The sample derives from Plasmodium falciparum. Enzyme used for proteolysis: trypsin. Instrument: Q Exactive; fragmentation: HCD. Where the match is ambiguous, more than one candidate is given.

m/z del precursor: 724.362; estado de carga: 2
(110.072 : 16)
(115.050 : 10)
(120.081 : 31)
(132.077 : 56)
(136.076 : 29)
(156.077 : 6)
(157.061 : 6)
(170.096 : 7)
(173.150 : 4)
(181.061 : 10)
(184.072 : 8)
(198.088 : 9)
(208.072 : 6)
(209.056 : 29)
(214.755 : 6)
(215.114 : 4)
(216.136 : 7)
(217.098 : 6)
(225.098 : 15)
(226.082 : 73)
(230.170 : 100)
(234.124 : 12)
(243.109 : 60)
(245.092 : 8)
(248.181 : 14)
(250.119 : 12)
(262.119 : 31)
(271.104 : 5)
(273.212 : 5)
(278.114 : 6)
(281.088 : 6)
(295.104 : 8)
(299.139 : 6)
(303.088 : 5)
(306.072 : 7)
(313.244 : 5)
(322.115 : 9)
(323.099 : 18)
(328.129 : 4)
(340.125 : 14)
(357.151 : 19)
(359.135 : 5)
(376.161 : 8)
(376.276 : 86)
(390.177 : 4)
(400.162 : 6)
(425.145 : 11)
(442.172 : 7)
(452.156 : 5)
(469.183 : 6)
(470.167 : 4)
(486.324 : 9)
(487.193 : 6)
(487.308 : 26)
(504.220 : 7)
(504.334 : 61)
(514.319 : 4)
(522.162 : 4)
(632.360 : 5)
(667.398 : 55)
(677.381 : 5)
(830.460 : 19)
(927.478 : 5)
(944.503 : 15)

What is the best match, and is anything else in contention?
NQNFNYYQK[+229.1629]
How sure: 99%

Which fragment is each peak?
120.08 → imm. F
136.08 → imm. Y
215.11 → a2+
225.10 → b2-H2O+
226.08 → b2-NH3+
230.17 → cleaved tag
234.12 → internal NF-CO
243.11 → b2+
250.12 → internal NY-CO
262.12 → internal NF
278.11 → internal NY
340.13 → b3-NH3+
357.15 → b3+
376.16 → internal NFN
376.28 → y1+
390.18 → internal QNF
486.32 → y2-H2O+
487.19 → b4-NH3+
487.31 → y2-NH3+
504.22 → b4+
504.33 → y2+
667.40 → y3+
830.46 → y4+
927.48 → y5-NH3+
944.50 → y5+

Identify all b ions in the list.
b2, b3 and b4.

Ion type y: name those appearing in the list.
y1, y2, y3, y4 and y5.

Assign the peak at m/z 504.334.
m/z 504.334, ion y2+, the last 2 residues (QK), charge 1+.